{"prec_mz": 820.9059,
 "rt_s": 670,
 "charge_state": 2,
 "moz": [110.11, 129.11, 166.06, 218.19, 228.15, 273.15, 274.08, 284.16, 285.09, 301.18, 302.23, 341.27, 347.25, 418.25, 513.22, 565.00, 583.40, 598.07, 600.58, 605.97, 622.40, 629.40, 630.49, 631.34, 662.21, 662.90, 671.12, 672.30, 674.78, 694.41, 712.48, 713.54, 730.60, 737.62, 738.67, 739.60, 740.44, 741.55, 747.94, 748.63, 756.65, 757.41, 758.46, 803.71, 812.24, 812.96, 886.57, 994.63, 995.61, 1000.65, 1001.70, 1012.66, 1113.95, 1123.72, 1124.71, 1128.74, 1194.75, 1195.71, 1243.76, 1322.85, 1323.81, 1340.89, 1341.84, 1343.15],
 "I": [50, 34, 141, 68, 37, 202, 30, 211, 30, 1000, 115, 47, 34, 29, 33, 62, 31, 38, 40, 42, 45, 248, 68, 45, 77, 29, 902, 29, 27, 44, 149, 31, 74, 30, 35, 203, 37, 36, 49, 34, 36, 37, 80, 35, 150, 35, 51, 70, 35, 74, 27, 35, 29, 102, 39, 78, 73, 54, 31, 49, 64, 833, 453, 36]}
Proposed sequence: YHPDKNKEPNAEAK (prob. 99%)
Chemical formula: C71H109N21O24
Precursor error: +1.1 ppm
Explained intensity: 76%
Bonds covered: 11 of 13
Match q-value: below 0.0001
Protein: DnaJ protein, putative (TGME49_258390, A0A125YTQ1)
Protein's organism: Toxoplasma gondii
Annotated peaks: 218.19 = y2, 347.25 = y3, 418.25 = y4, 629.40 = y6, 758.46 = y7, 886.57 = y8, 1000.65 = y9, 1128.74 = y10, 565.00 = y10++, 1243.76 = y11, 622.40 = y11++, 1340.89 = y12, 671.12 = y12++, 739.60 = y13++, 301.18 = b2, 513.22 = b4, 1012.66 = b8, 712.48 = b12++, 129.11 = y1-H2O, 1323.81 = y12-NH3, 284.16 = b2-NH3, 994.63 = b8-H2O, 273.15 = a2, 812.24 = precursor-H2O++, 110.11 = imm. H, 630.49 = y6 13C, 1001.70 = y9 13C, 1341.84 = y12 13C

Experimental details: Sample source (organism): Toxoplasma gondii. Enzymatic digestion was performed using trypsin. The mass spectrometer was Orbitrap Eclipse. Fragments were measured at unit resolution, so match them within 0.5 m/z.